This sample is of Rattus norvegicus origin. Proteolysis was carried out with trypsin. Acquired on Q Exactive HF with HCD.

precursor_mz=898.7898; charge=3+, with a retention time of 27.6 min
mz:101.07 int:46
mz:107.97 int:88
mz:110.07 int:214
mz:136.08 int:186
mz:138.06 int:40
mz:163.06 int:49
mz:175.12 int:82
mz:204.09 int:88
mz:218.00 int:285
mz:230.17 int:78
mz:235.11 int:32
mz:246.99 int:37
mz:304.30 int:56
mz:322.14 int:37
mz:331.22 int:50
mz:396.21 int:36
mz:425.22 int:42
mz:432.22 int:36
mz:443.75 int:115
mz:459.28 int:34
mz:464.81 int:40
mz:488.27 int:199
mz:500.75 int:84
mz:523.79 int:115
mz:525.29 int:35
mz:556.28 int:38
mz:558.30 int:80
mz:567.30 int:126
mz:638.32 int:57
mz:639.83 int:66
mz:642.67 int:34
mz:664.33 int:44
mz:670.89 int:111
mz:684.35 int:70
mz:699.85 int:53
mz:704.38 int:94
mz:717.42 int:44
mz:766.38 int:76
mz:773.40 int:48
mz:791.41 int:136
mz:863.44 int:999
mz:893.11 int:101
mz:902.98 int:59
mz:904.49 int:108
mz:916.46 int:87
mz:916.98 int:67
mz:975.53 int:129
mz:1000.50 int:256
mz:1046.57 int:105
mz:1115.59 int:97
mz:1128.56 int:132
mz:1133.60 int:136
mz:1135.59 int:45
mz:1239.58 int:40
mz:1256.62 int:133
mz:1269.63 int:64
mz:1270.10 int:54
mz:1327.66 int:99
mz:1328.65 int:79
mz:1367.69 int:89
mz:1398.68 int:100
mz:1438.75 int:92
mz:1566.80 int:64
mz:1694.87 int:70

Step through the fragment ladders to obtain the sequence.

The neutral mass calculated from the precursor m/z 898.7898 and charge 3+ is 2693.348 Da.

Here is the y series, read from the C-terminus and starting from water plus a proton (19.018):
y1 175.12: +156.10 = R
y3 425.22: +250.10 = a gap (could be S + Y, in either order)
y5 567.30: +142.08 = perhaps A + A
y6 638.32: +71.02 = A
y7 766.38: +128.06 = Q
y8 863.44: +97.06 = P
y9 1000.50: +137.06 = H
y10 1128.56: +128.06 = Q
y11 1256.62: +128.06 = Q
y12 1327.66: +71.04 = A
From the end of the y ladder to the whole peptide (MH+): 1366.69 = a gap of unknown composition

b-ion ladder, read starting at the N-terminus, from a single proton (1.007):
b1 331.22: +330.21 = T with the terminal +229.16
b2 459.28: +128.06 = Q
b? 704.38: +245.10 = a gap (could be M + N, in either order)
b? 791.41: +87.03 = S
b? 904.49: +113.08 = L/I
b? 975.53: +71.04 = A
b? 1046.57: +71.04 = A
b? 1133.60: +87.03 = S
b? 1367.69: +234.09 = a gap (could be A + Y, or F + S, in either order)
b? 1438.75: +71.06 = A
b? 1566.80: +128.05 = Q
b? 1694.87: +128.07 = Q

Partial sequence: (+229.16)-TQ{245.10}SLAAS{234.09}AQQHPQA{142.08}{250.10}R. L = Leu or Ile.

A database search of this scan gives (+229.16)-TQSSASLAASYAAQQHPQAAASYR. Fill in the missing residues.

- SSA: calculated 245.101, observed 245.10
- YA: calculated 234.100, observed 234.09
- AA: calculated 142.074, observed 142.08
- SY: calculated 250.095, observed 250.10
Whole peptide: calculated 2693.336 Da, measured 2693.348.

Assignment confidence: 0.99
Fragment assignments:
Imm-Q 101.07
Imm-H 110.07
Imm-Y 136.08
y1 175.12
tag ion 230.17
internal-ASY 322.14
b1 331.22
y3 425.22
y8^2+ 432.22
b2 459.28
y9^2+ 500.75
y10-NH3^2+ 556.28
y5 567.30
y6 638.32
y12^2+ 664.33
y13^2+ 699.85
b5 704.38
y7 766.38
b6-H2O 773.40
b6 791.41
y8 863.44
parent-NH3^3+ 893.11
b7 904.49
b16^2+ 916.46
b8 975.53
y9 1000.50
b9 1046.57
b10-H2O 1115.59
y10 1128.56
b10 1133.60
b21^2+ 1135.59
y11-NH3 1239.58
y11 1256.62
y12 1327.66
b12 1367.69
y13 1398.68
b13 1438.75
b14 1566.80
b15 1694.87